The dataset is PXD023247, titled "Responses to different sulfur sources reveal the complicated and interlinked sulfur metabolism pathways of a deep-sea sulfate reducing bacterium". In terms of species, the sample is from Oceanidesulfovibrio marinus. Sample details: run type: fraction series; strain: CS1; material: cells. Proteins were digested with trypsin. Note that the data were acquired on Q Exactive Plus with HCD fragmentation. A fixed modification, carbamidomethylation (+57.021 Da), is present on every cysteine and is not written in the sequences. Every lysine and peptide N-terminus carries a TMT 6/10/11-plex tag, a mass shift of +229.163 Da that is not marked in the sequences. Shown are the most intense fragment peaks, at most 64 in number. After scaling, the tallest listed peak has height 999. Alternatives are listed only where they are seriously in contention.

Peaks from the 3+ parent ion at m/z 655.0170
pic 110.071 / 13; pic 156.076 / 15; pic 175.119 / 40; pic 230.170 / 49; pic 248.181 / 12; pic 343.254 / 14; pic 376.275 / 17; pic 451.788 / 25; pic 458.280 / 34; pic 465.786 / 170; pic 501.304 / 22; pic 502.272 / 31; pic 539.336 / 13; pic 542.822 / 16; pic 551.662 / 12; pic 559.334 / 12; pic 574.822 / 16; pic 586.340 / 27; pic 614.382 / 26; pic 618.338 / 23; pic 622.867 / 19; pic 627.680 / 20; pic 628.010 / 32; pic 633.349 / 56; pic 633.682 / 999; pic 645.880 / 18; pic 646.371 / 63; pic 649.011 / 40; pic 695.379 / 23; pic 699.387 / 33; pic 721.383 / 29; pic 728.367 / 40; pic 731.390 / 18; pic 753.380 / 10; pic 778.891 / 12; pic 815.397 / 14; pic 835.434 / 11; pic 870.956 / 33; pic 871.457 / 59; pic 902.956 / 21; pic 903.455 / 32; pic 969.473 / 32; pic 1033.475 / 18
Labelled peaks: 175.12 (y1 +R), 502.27 (y4 +VNN), 728.37 (y6 +PE), 815.40 (y7 +S), 1033.48 (y9 +AM[+15.9949]), 753.38 (y11++ +KD), 343.25 (b1 +L), 458.28 (b2 +D), 465.79 (b4++ +KD), 501.30 (b5++ +A), 574.82 (b6++ +M[+15.9949]), 618.34 (b7++ +S), 731.39 (b9++ +PE), 969.47 (y9-CH4SO), 721.38 (y11-CH4SO++), 633.68 (parent-CH4SO+++), 649.01 (parent-H2O+++), 230.17 (intact tag)
Peptide matches:
1. LDKDAM[+15.9949]SPEVNNR: very high, 99%
Modifications: oxidation on M6
Formula: C76[13C]8H141N21[15N]2O28S
Theoretical neutral mass: 1962.0246 Da
Bond coverage: 8 of 12
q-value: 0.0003
Measured neutral mass: 1962.029 Da